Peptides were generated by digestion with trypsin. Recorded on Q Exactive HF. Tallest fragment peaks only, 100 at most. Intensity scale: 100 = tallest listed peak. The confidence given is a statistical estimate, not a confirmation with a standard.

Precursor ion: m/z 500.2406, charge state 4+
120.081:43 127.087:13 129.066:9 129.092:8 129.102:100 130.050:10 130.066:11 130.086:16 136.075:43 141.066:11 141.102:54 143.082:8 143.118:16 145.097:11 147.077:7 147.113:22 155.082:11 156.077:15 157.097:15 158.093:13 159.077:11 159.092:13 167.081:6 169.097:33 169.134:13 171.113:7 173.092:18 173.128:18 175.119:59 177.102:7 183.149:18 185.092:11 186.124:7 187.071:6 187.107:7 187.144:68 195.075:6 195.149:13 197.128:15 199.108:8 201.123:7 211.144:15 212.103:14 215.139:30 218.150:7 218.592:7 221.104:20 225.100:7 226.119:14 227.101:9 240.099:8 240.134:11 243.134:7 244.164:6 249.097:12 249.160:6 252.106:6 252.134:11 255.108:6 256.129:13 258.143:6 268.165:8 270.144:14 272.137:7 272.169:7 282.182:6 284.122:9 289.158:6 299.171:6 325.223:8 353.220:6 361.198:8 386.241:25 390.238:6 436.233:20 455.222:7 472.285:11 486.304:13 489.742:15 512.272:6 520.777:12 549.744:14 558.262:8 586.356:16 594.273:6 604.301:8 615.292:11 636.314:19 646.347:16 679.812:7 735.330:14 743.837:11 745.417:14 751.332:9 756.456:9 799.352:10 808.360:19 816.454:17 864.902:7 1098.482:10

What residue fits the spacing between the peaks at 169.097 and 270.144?
The step is 101.047; threonine (T) has residue mass 101.048 and matches it.

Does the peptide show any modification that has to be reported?
The answer is no.

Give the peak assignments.
y1+	175.119
y2+	289.158
y3+	436.233
y5+	636.314
y6+	751.332
y8++	489.742
y9++	558.262
y10++	615.292
y11++	679.812
y12++	743.837
y13++	808.360
y14++	864.902
b2+	169.097
b3+	270.144
b5+	512.272
y1-NH3+	158.093
y2-NH3+	272.137
y12-NH3++	735.330
y13-H2O++	799.352
b3-H2O+	252.134
a2+	141.102
imm F	120.081

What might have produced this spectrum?
PATLEQENHARDAEFNR (0.99)